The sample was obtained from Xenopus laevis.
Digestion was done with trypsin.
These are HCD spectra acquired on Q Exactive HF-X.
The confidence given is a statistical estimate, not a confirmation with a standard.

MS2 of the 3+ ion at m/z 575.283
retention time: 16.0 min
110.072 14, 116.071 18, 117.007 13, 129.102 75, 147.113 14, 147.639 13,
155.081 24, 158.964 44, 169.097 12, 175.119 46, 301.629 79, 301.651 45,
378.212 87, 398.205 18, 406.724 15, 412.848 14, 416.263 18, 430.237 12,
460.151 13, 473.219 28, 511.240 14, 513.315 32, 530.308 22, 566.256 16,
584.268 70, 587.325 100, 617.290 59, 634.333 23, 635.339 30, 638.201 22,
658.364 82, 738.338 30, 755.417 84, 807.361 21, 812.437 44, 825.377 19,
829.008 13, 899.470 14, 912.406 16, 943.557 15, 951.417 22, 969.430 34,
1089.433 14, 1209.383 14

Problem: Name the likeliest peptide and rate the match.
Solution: KGPN(deam)GEPGSSGPAGNAGIR
P(correct): 95%
Alternative assignments: none in contention

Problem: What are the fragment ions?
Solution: GP internal (155.081) | b2-NH3 (169.097) | y1 (175.119) | y8^2+ (378.212) | b4 (398.205) | y9^2+ (406.724) | y4 (416.263) | y5 (530.308) | b6-H2O (566.256) | b6 (584.268) | y6 (587.325) | y7 (658.364) | b8 (738.338) | y8 (755.417) | b9-H2O (807.361) | y9 (812.437) | b9 (825.377) | y10 (899.470) | b10 (912.406) | b11-H2O (951.417) | b11 (969.430)

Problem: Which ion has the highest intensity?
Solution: m/z 587.325 = y6; the last 6 residues (GNAGIR), charge 1+.

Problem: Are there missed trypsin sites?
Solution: 1, C-terminal to K1.